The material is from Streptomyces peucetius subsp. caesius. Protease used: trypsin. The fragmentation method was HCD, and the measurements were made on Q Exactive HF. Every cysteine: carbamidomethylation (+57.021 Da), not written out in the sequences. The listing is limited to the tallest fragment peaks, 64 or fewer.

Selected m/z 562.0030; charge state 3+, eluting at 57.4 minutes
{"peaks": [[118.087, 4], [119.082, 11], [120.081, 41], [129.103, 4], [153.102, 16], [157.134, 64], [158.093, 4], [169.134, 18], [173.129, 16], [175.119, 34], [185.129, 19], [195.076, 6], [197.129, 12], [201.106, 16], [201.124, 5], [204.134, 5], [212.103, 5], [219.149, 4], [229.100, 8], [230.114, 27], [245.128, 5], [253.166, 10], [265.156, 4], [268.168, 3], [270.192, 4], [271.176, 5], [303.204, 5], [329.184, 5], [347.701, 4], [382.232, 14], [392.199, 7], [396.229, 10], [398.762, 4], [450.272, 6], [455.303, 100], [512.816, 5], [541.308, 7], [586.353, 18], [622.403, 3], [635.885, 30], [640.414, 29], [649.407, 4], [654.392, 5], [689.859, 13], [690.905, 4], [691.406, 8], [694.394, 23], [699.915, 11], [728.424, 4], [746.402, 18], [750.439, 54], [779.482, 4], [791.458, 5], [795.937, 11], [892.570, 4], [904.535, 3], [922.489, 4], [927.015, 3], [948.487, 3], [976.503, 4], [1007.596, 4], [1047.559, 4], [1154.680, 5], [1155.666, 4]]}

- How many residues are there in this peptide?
  15 residues.

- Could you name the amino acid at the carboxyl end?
  Arginine (R)

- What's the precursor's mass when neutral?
  Computed: 1682.987 Da. Method: (m/z − 1.00728) × 3.

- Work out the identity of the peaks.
  m/z 120.081: F immonium
m/z 157.134: a2
m/z 158.093: y1-NH3
m/z 175.119: y1
m/z 185.129: b2
m/z 212.103: int. TQ-H2O
m/z 230.114: int. TQ
m/z 268.168: b3-H2O
m/z 270.192: y2-H2O
m/z 271.176: y2-NH3
m/z 329.184: int. TQV
m/z 398.762: y7^2
m/z 455.303: y8^2
m/z 512.816: y9^2
m/z 586.353: y10^2
m/z 635.885: y11^2
m/z 640.414: y6
m/z 690.905: y12-H2O^2
m/z 691.406: y12-NH3^2
m/z 699.915: y12^2
m/z 750.439: y13^2
m/z 779.482: y7-NH3
m/z 892.570: y8-NH3
m/z 1007.596: y9-NH3

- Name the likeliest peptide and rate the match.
  AITQVFDLRPAAIIR - very strong

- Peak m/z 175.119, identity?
  The peak at m/z 175.119 is the ion y1, which here means the last residue (R), charge 1+.

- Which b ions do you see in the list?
  b2.